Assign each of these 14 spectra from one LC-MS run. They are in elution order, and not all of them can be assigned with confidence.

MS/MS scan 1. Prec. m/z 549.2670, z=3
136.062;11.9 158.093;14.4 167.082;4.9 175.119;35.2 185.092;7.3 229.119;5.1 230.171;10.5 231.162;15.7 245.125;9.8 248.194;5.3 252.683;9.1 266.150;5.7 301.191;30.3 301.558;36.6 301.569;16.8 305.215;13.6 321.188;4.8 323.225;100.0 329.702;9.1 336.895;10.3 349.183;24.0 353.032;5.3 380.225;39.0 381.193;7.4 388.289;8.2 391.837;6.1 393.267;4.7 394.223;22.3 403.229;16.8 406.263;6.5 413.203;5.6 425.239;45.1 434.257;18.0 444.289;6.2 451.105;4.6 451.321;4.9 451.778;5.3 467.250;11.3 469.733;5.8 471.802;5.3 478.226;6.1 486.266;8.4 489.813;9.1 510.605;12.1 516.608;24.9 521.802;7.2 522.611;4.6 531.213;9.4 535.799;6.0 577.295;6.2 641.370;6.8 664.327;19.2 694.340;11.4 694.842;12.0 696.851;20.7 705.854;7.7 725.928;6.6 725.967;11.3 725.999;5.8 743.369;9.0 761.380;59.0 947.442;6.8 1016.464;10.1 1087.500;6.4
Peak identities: 175.119 [y1+ +R]; 349.183 [y3+ +SS]; 478.226 [y4+ +E]; 577.295 [y5+ +V]; 664.327 [y6+ +S]; 761.380 [y7+ +P]; 381.193 [y7++]; 947.442 [y9+ +GE]; 231.162 [b1++ +(+304.21)-R]; 158.093 [y1-NH3+]; 245.125 [y2-NH3+]; 743.369 [y7-H2O+]; 1016.464 [y10-H3PO4+]; 1087.500 [y11-H3PO4+]; 301.191 [b3-H3PO4++]; 329.702 [b4-H3PO4++]; 394.223 [b5-H3PO4++]; 486.266 [b7-H3PO4++]; 535.799 [b8-H3PO4++]; 516.608 [prec-H3PO4+++]; 413.203 [internal EPSV]; 305.215 [intact tag]
First choice: (+304.21)-RAS(+79.97)GEPSVESSR, 99%
Molecular formula: C57[13C]7H110N19[15N]2O27P; Share of listed intensity explained: 39%; Cleavages seen: 8 of 11

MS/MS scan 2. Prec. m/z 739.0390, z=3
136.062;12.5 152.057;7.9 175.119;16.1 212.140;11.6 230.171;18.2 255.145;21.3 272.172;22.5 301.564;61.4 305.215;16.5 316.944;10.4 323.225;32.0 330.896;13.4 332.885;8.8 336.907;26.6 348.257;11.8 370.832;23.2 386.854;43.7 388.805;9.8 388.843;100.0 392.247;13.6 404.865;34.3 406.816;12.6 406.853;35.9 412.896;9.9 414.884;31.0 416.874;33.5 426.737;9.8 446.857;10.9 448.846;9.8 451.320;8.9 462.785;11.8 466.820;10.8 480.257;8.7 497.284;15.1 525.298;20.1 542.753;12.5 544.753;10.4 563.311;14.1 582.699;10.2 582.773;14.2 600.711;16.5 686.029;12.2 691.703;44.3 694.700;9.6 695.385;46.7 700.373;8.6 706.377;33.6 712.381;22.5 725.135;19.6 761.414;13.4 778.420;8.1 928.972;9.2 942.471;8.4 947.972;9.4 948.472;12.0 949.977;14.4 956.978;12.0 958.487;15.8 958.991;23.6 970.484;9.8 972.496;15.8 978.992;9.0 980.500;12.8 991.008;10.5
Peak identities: 175.119 [y1+ +R]; 272.172 [y2+ +P]; 497.284 [y4+ +PQ]; 695.385 [y6+ +PT]; 525.298 [y9++ +PTR]; 392.247 [b1+ +(+304.21)-S]; 563.311 [b3+ +NG]; 761.414 [b5+ +PT]; 255.145 [y2-NH3+]; 480.257 [y4-NH3+]; 706.377 [prec-H3PO4+++]; 305.215 [intact tag]
First choice: (+304.21)-SNGPTHTS(+79.97)PTRPTPQPR, 50%; (+304.21)-SNGPTHT(+79.97)SPTRPTPQPR, 40%

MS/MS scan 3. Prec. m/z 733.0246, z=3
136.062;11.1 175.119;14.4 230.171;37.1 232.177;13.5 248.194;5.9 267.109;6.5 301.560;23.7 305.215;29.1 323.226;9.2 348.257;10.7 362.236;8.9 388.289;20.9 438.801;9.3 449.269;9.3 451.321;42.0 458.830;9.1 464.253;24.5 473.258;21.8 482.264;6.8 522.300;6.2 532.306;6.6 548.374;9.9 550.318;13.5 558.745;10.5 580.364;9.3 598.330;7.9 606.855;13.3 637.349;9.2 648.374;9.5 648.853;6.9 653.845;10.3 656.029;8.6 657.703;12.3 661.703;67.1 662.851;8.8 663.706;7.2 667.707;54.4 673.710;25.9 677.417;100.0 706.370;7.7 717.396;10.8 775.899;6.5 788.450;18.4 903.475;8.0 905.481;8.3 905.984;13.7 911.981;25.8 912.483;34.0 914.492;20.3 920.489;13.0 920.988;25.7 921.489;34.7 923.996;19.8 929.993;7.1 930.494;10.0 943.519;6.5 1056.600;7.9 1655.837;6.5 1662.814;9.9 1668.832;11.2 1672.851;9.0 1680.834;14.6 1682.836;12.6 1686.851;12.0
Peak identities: 451.321 [y1+ +K(+304.21)]; 580.364 [y2+ +E]; 677.417 [y3+ +P]; 943.519 [y5+ +HE]; 1056.600 [y6+ +L]; 606.855 [y7++ +R]; 362.236 [b1+ +(+304.21)-G]; 449.269 [b2+ +S]; 550.318 [b3+ +T]; 637.349 [b4+ +S]; 788.450 [y4-H2O+]; 648.374 [y8-H3PO4++]; 532.306 [b3-H2O+]; 706.370 [b5-H3PO4+]; 305.215 [intact tag]
First choice: (+304.21)-GSTSS(+79.97)T(+79.97)RLHEPEK(+304.21), 98%
Molecular formula: C74[13C]14H149N21[15N]4O35P2; Share of listed intensity explained: 27%; Cleavages seen: 10 of 12

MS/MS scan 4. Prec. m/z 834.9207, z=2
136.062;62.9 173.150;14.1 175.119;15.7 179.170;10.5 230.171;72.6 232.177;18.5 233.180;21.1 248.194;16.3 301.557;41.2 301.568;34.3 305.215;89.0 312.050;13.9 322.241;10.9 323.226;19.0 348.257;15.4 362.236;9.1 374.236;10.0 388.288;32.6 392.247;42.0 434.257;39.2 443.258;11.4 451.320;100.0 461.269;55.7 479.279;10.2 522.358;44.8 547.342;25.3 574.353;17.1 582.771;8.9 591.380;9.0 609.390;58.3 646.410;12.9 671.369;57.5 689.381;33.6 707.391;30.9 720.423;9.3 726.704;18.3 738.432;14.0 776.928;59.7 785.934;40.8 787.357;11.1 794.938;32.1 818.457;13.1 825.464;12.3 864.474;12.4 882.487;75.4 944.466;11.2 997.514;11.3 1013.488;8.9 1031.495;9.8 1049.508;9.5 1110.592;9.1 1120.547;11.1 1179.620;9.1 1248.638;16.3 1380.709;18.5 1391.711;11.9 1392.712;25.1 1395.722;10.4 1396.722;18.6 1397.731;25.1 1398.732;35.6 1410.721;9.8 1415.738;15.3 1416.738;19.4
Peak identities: 451.320 [y1+ +K(+304.21)]; 522.358 [y2+ +A]; 609.390 [y3+ +S]; 738.432 [y4+ +E]; 825.464 [y5+ +S]; 882.487 [y6+ +G]; 997.514 [y7+ +D]; 1110.592 [y8+ +L]; 392.247 [b1+ +(+304.21)-S]; 787.357 [b4+ +S(+79.97)LD]; 591.380 [y3-H2O+]; 720.423 [y4-H2O+]; 864.474 [y6-H2O+]; 1179.620 [y9-H3PO4+]; 461.269 [b2-H3PO4+]; 574.353 [b3-H3PO4+]; 689.381 [b4-H3PO4+]; 1049.508 [b8-H3PO4+]; 1120.547 [b9-H3PO4+]; 785.934 [prec-H3PO4++]; 305.215 [intact tag]
First choice: (+304.21)-SS(+79.97)LDGSESAK(+304.21), 98%
Molecular formula: C54[13C]14H116N13[15N]4O28P; Share of listed intensity explained: 41%; Cleavages seen: 9 of 9

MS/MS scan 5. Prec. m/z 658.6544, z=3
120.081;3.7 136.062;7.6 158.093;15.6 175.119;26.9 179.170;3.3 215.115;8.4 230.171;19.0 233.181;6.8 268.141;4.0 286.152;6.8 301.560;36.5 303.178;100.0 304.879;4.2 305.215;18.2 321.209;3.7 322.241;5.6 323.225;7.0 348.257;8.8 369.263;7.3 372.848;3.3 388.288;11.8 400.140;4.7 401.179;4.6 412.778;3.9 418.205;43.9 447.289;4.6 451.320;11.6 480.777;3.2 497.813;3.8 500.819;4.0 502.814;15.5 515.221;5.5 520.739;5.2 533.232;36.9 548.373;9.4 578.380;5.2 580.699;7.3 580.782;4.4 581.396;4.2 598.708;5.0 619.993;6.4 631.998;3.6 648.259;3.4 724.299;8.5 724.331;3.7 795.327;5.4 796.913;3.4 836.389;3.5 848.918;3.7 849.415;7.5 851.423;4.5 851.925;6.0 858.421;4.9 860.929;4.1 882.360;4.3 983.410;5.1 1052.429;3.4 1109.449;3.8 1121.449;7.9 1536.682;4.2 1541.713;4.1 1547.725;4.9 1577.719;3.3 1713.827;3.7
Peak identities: 175.119 [y1+ +R]; 303.178 [y3+ +AG]; 418.205 [y4+ +D]; 533.232 [y5+ +D]; 648.259 [y6+ +D]; 795.327 [y7+ +F]; 882.360 [y8+ +S]; 983.410 [y9+ +T]; 369.263 [b1++ +(+304.21)-K(+304.21)]; 412.778 [b2++ +S]; 836.389 [b9++]; 158.093 [y1-NH3+]; 215.115 [y2-NH3+]; 286.152 [y3-NH3+]; 401.179 [y4-NH3+]; 515.221 [y5-H2O+]; 1052.429 [y10-H3PO4+]; 447.289 [b3-H3PO4++]; 497.813 [b4-H3PO4++]; 120.081 [immonium F]; 305.215 [intact tag]
First choice: (+304.21)-K(+304.21)SS(+79.97)TSFDDDAGR, 95%
Molecular formula: C67[13C]14H131N18[15N]4O32P; Share of listed intensity explained: 52%; Cleavages seen: 10 of 11

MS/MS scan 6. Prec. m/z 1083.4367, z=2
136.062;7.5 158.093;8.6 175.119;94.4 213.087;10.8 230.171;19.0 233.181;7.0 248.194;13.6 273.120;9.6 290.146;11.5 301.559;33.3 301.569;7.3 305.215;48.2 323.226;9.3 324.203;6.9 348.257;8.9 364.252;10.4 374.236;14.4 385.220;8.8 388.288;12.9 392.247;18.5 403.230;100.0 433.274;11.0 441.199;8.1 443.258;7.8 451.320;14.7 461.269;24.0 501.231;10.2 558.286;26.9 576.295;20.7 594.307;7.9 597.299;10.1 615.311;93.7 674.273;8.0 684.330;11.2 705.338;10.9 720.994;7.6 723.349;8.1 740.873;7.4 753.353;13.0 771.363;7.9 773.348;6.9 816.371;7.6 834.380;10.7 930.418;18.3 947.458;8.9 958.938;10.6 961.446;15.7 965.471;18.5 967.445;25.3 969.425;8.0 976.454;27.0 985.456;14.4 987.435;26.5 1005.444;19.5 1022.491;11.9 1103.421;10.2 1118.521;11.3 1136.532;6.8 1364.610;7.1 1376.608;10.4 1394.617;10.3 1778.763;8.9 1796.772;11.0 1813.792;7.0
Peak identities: 175.119 [y1+ +R]; 290.146 [y2+ +D]; 403.230 [y3+ +L]; 615.311 [y5+ +PD]; 392.247 [b1+ +(+304.21)-S]; 674.273 [b3+ +S(+79.97)D]; 1103.421 [b7+]; 158.093 [y1-NH3+]; 273.120 [y2-NH3+]; 385.220 [y3-H2O+]; 501.231 [y4-NH3+]; 597.299 [y5-H2O+]; 684.330 [y6-H3PO4+]; 771.363 [y7-H3PO4+]; 965.471 [y9-H3PO4+]; 1022.491 [y10-H3PO4+]; 1136.532 [y11-H3PO4+]; 1394.617 [y13-H3PO4+]; 461.269 [b2-H3PO4+]; 576.295 [b3-H3PO4+]; 705.338 [b4-H3PO4+]; 834.380 [b5-H3PO4+]; 1005.444 [b7-H3PO4+]; 364.252 [a1+]; 213.087 [internal PD]; 441.199 [internal PDLD]; 305.215 [intact tag]
First choice: (+304.21)-SS(+79.97)DEENGPPSS(+79.97)PDLDR, 85%; (+304.21)-S(+79.97)SDEENGPPSS(+79.97)PDLDR, 10%
Molecular formula: C75[13C]7H131N21[15N]2O41P2; Share of listed intensity explained: 57%; Cleavages seen: 7 of 15

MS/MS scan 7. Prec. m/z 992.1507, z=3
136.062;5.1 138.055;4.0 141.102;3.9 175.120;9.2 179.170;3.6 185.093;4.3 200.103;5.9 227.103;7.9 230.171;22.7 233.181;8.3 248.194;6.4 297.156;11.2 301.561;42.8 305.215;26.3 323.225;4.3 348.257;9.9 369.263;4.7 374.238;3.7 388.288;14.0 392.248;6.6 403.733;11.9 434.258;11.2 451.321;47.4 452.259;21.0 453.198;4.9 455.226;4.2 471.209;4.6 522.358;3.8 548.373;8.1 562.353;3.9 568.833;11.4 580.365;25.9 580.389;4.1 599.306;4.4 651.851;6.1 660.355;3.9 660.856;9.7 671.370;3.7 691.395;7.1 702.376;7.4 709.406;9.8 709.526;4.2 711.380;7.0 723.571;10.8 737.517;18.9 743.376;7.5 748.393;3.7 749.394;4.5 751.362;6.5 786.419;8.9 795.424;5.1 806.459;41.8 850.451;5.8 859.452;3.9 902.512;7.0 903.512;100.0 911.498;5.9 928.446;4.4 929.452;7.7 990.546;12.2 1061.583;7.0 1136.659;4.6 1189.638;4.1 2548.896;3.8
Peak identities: 451.321 [y1+ +K(+304.21)]; 580.365 [y2+ +E]; 709.406 [y3+ +E]; 806.459 [y4+ +P]; 403.733 [y4++]; 903.512 [y5+ +P]; 452.259 [y5++]; 990.546 [y6+ +S]; 1061.583 [y7+ +A]; 1189.638 [y8+ +Q]; 737.517 [b1+ +(+304.21)-K(+304.21)]; 369.263 [b1++]; 562.353 [y2-H2O+]; 691.395 [y3-H2O+]; 1136.659 [b5-H3PO4+]; 568.833 [b5-H3PO4++]; 709.526 [a1+]; 185.093 [internal SP]; 200.103 [internal AQ]; 227.103 [internal PE]; 297.156 [internal PAQ]; 453.198 [internal PPEE]; 455.226 [internal PAQAS]; 305.215 [intact tag]
First choice: (+304.21)-K(+304.21)SS(+79.97)QDSDT(+79.97)PAQASPPEEK(+304.21), 50%; (+304.21)-K(+304.21)S(+79.97)SQDSDT(+79.97)PAQASPPEEK(+304.21), 20%; (+304.21)-K(+304.21)SS(+79.97)QDS(+79.97)DTPAQASPPEEK(+304.21), 20%; (+304.21)-K(+304.21)S(+79.97)SQDS(+79.97)DTPAQASPPEEK(+304.21), 5%

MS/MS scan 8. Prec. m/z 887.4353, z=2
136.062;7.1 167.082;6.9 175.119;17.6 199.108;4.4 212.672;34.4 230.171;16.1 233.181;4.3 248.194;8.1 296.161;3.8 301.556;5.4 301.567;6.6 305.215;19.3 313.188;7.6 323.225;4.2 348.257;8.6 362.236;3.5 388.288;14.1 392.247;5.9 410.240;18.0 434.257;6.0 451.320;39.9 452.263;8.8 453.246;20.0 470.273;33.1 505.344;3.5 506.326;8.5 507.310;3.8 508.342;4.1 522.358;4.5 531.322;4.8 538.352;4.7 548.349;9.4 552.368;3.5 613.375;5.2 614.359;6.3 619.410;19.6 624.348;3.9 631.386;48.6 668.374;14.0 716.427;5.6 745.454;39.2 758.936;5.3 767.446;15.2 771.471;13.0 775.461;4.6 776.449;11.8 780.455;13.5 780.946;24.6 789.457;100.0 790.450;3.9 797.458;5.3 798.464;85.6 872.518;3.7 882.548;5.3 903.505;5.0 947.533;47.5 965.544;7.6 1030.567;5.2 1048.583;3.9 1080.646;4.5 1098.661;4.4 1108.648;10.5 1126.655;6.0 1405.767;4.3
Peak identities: 175.119 [y1+ +R]; 470.273 [y4+ +PPT]; 668.374 [y6+ +PT]; 392.247 [b1+ +(+304.21)-S]; 548.349 [b2+ +R]; 452.263 [y4-H2O+]; 453.246 [y4-NH3+]; 947.533 [y9-H3PO4+]; 531.322 [b2-NH3+]; 631.386 [b3-H3PO4+]; 296.161 [internal PTP]; 305.215 [intact tag]
First choice: (+304.21)-SRT(+79.97)PS(+79.97)LPTPPTR, 90%; (+304.21)-SRT(+79.97)PSLPT(+79.97)PPTR, 5%
Molecular formula: C64[13C]7H123N19[15N]2O27P2; Share of listed intensity explained: 26%; Cleavages seen: 5 of 11

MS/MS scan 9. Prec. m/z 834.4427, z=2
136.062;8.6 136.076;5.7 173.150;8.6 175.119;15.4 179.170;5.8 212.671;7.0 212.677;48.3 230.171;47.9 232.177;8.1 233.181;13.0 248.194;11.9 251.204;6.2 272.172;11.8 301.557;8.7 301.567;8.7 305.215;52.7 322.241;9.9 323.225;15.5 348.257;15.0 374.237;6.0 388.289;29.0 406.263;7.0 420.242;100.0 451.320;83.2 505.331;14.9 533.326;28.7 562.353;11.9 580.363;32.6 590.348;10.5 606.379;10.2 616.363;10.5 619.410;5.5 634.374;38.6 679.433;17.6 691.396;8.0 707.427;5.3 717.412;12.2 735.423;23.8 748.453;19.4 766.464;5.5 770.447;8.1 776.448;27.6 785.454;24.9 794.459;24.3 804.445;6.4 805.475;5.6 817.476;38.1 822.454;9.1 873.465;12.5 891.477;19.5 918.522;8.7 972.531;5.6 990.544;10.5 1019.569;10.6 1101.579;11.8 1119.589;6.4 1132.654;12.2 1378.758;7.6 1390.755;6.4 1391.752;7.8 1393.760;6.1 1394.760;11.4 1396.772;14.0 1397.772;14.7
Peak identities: 451.320 [y1+ +K(+304.21)]; 580.363 [y2+ +E]; 679.433 [y3+ +V]; 420.242 [b1+ +(+304.21)-D]; 533.326 [b2+ +L]; 634.374 [b3+ +T]; 735.423 [b4+ +T]; 822.454 [b5+ +S]; 562.353 [y2-H2O+]; 748.453 [y4-H3PO4+]; 616.363 [b3-H2O+]; 717.412 [b4-H2O+]; 804.445 [b5-H2O+]; 891.477 [b6-H3PO4+]; 990.544 [b7-H3PO4+]; 1119.589 [b8-H3PO4+]; 505.331 [a2+]; 606.379 [a3+]; 707.427 [a4+]; 794.459 [a5+]; 785.454 [prec-H3PO4++]; 305.215 [intact tag]
First choice: (+304.21)-DLTTSS(+79.97)VEK(+304.21), 80%; (+304.21)-DLTTS(+79.97)SVEK(+304.21), 15%

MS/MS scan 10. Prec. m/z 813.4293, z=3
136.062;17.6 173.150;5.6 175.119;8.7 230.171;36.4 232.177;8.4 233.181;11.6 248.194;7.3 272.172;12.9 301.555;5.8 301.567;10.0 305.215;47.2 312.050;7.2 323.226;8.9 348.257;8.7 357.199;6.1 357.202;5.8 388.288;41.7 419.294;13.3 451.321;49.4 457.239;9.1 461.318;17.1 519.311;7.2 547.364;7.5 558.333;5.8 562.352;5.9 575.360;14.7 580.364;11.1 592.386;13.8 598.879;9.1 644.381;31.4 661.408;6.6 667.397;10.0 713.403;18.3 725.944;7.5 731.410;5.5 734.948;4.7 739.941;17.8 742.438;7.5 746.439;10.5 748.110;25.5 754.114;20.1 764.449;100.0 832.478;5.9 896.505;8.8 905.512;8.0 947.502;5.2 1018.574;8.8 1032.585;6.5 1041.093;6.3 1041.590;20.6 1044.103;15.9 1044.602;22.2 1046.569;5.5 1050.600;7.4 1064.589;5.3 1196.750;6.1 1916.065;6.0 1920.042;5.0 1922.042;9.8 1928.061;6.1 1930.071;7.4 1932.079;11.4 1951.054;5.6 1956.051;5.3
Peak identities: 451.321 [y1+ +K(+304.21)]; 580.364 [y2+ +E]; 667.397 [y3+ +S]; 764.449 [y4+ +P]; 1196.750 [y5+ +K(+304.21)]; 598.879 [y5++]; 461.318 [b1+ +(+304.21)-R]; 575.360 [b2+ +N]; 562.352 [y2-H2O+]; 746.439 [y4-H2O+]; 558.333 [b2-NH3+]; 644.381 [b3-H3PO4+]; 731.410 [b4-H3PO4+]; 547.364 [a2+]; 305.215 [intact tag]
First choice: (+304.21)-RNS(+79.97)SFS(+79.97)VK(+304.21)PSEK(+304.21), 55%; (+304.21)-RNSS(+79.97)FS(+79.97)VK(+304.21)PSEK(+304.21), 35%; (+304.21)-RNS(+79.97)S(+79.97)FSVK(+304.21)PSEK(+304.21), 5%

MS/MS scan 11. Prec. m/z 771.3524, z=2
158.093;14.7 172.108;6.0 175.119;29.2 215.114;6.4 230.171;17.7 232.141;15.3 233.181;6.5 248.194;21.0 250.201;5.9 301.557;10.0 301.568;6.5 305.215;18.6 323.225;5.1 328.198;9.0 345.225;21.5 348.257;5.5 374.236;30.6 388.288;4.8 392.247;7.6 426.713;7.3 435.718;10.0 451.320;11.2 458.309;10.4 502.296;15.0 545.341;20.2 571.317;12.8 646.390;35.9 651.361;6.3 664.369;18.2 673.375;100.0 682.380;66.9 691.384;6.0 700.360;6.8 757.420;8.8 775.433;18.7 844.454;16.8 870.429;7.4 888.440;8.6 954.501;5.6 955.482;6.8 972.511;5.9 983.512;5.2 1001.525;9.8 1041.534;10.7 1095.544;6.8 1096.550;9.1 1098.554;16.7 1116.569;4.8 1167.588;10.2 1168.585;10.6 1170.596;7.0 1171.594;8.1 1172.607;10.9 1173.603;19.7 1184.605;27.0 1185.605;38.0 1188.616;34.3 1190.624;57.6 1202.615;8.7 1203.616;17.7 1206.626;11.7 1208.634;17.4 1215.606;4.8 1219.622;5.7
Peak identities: 175.119 [y1+ +R]; 232.141 [y2+ +G]; 345.225 [y3+ +L]; 458.309 [y4+ +L]; 545.341 [y5+ +S]; 646.390 [y6+ +T]; 775.433 [y7+ +E]; 158.093 [y1-NH3+]; 215.114 [y2-NH3+]; 328.198 [y3-NH3+]; 757.420 [y7-H2O+]; 844.454 [y8-H3PO4+]; 972.511 [y9-H3PO4+]; 502.296 [b2-H3PO4+]; 305.215 [intact tag]
First choice: (+304.21)-S(+79.97)QS(+79.97)ETSLLGR, 99%
Molecular formula: C51[13C]7H103N15[15N]2O27P2; Share of listed intensity explained: 25%; Cleavages seen: 7 of 9

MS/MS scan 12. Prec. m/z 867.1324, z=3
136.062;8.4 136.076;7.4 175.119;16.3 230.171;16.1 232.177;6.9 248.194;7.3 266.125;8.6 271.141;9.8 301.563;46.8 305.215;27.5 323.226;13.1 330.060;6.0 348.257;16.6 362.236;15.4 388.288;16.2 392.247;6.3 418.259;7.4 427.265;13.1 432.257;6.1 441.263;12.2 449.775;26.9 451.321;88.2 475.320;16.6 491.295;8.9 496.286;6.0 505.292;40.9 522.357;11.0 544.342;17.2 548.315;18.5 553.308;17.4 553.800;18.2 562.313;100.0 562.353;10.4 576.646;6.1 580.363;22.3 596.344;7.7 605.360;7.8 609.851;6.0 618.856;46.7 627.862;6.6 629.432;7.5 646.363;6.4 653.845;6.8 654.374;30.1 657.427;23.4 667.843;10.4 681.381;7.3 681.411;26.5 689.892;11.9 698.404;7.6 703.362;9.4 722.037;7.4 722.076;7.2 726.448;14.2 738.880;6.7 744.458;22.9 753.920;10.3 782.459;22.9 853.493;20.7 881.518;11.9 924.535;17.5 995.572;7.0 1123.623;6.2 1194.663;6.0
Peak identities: 451.321 [y1+ +K(+304.21)]; 580.363 [y2+ +E]; 681.411 [y3+ +T]; 782.459 [y4+ +T]; 853.493 [y5+ +A]; 924.535 [y6+ +A]; 995.572 [y7+ +A]; 1123.623 [y8+ +Q]; 562.313 [y8++]; 1194.663 [y9+ +A]; 689.892 [y11++ +LA]; 362.236 [b1+ +(+304.21)-G]; 475.320 [b2+ +I]; 667.843 [b9++]; 703.362 [b10++ +A]; 738.880 [b11++ +A]; 562.353 [y2-H2O+]; 553.308 [y8-H2O++]; 553.800 [y8-NH3++]; 681.381 [y11-NH3++]; 544.342 [b3-H3PO4+]; 657.427 [b4-H3PO4+]; 744.458 [b5-H3PO4+]; 881.518 [b6-H3PO4+]; 441.263 [b6-H3PO4++]; 505.292 [b7-H3PO4++]; 618.856 [b9-H3PO4++]; 654.374 [b10-H3PO4++]; 753.920 [b12-H3PO4++]; 266.125 [internal HQ]; 271.141 [internal AAQ]; 305.215 [intact tag]
First choice: (+304.21)-GIS(+79.97)LSHQNLAAQAAATTEK(+304.21), 65%; (+304.21)-GISLS(+79.97)HQNLAAQAAATTEK(+304.21), 35%

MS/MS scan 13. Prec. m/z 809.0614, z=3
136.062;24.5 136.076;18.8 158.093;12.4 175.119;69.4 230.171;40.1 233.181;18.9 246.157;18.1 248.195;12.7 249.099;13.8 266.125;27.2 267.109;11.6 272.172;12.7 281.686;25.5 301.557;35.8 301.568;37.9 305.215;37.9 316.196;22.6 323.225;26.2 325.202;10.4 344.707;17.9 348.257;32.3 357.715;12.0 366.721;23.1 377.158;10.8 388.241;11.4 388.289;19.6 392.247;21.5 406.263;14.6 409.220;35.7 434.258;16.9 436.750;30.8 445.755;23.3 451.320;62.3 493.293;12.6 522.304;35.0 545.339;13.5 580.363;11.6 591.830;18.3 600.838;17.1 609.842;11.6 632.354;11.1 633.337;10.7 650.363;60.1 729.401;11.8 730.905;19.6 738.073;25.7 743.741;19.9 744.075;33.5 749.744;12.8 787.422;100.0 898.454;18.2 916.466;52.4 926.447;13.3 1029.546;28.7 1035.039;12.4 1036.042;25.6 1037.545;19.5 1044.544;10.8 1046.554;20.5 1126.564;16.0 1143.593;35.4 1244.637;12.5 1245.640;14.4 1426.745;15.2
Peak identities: 175.119 [y1+ +R]; 246.157 [y2+ +A]; 409.220 [y3+ +Y]; 522.304 [y4+ +I]; 650.363 [y5+ +Q]; 787.422 [y6+ +H]; 916.466 [y7+ +E]; 1029.546 [y8+ +L]; 1143.593 [y9+ +N]; 406.263 [b1+ +(+304.21)-T]; 281.686 [b2++ +R]; 158.093 [y1-NH3+]; 633.337 [y5-NH3+]; 898.454 [y7-H2O+]; 1126.564 [y9-NH3+]; 1426.745 [y12-H3PO4+]; 545.339 [b2-NH3+]; 316.196 [b3-H3PO4++]; 366.721 [b4-H3PO4++]; 445.755 [b6-H3PO4++]; 249.099 [internal EH-H2O]; 266.125 [internal HQ]; 267.109 [internal EH]; 136.076 [immonium Y]; 305.215 [intact tag]
First choice: (+304.21)-TRS(+79.97)TASLT(+79.97)NLEHQIYAR, 45%; (+304.21)-TRS(+79.97)TAS(+79.97)LTNLEHQIYAR, 20%; (+304.21)-TRST(+79.97)ASLT(+79.97)NLEHQIYAR, 20%; (+304.21)-TRST(+79.97)AS(+79.97)LTNLEHQIYAR, 10%

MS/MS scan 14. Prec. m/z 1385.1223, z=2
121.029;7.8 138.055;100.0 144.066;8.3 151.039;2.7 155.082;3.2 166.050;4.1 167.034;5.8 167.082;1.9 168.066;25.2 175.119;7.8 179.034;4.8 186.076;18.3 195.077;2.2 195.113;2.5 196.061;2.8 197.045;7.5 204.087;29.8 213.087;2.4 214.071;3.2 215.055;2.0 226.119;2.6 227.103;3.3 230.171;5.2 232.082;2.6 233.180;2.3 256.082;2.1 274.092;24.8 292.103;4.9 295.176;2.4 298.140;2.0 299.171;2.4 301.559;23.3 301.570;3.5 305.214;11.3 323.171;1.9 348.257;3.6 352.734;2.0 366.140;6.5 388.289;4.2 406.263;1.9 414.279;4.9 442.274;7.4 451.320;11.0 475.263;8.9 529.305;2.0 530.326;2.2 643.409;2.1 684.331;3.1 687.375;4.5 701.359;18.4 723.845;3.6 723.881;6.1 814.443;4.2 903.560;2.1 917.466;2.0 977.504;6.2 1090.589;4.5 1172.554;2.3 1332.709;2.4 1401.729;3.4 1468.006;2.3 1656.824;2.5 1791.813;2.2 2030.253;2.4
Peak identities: 175.119 [y1+ +R]; 475.263 [y4+ +AQT]; 701.359 [y6+ +PE]; 814.443 [y7+ +I]; 977.504 [y8+ +Y]; 1090.589 [y9+ +I]; 1332.709 [y11+ +IE]; 442.274 [b1+ +(+304.21)-H]; 529.305 [b2+ +S]; 687.375 [b4+ +SA]; 917.466 [b6+ +TE]; 684.331 [y6-NH3+]; 1401.729 [y12-H3PO4+]; 1172.554 [b9-H3PO4+]; 414.279 [a1+]; 305.214 [intact tag]
First choice: (+304.21)-HSSATES(+79.97)ADS(+79.97)IEIYIPEAQTR, 95%
Molecular formula: C105[13C]7H180N28[15N]2O47P2; Share of listed intensity explained: 20%; Cleavages seen: 11 of 20

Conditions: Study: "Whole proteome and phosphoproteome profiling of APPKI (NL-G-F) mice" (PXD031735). The analysed material came from Mus musculus. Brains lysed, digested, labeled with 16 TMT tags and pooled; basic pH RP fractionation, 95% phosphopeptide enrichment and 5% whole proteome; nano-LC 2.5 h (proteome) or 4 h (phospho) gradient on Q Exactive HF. Sample details: material: brain. Proteins were digested with trypsin. How were the spectra acquired? On Q Exactive HF, using HCD.